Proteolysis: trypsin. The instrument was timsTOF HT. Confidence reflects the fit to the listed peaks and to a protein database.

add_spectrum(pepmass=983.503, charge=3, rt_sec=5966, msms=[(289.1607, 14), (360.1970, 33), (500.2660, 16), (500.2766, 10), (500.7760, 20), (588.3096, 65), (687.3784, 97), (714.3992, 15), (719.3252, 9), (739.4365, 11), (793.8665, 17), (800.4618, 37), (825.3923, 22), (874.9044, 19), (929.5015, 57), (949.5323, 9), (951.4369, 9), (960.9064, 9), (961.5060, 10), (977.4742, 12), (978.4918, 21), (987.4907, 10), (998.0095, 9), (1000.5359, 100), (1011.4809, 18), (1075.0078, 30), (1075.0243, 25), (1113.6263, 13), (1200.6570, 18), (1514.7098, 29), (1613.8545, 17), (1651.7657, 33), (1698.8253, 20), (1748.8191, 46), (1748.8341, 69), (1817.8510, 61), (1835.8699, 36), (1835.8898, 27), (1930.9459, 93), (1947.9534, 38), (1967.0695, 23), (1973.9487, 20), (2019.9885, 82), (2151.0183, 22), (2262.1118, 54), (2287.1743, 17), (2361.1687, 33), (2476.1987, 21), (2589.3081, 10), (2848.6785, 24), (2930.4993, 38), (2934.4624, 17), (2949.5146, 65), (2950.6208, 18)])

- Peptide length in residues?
  26 residues in total.

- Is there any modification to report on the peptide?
  No, there is none to report.

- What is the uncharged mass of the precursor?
  First m/z − 1.00728, then × 3: 2947.487 Da.

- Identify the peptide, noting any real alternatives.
    AVLESYYQHMLGEQVSLAELVDLANR (99%)

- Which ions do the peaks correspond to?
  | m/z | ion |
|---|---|
| 289.1607 | y2 |
| 360.1970 | y3 |
| 588.3096 | y5 |
| 687.3784 | y6 |
| 800.4618 | y7 |
| 929.5015 | y8 |
| 1000.5359 | y9 |
| 500.7760 | y9^2 |
| 1113.6263 | y10 |
| 1200.6570 | y11 |
| 714.3992 | y13^2 |
| 1613.8545 | y15 |
| 998.0095 | y18^2 |
| 500.2766 | b5 |
| 825.3923 | b14^2 |
| 1748.8341 | b15 |
| 874.9044 | b15^2 |
| 1835.8699 | b16 |
| 2019.9885 | b18 |
| 1075.0243 | b19^2 |
| 2262.1118 | b20 |
| 2361.1687 | b21 |
| 2476.1987 | b22 |
| 2589.3081 | b23 |
| 1817.8510 | b16-H2O |
| 1930.9459 | b17-H2O |

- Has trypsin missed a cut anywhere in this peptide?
  No missed sites.

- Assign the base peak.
  Ion y9 is the peak at m/z 1000.5359: the last 9 residues (AELVDLANR), charge 1+.

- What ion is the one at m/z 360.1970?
  Peak m/z 360.1970 -> y3: the last 3 residues (ANR), charge 1+.

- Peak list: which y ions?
  y2, y3, y5, y6, y7, y8, y9, y10, y11, y13, y15 and y18.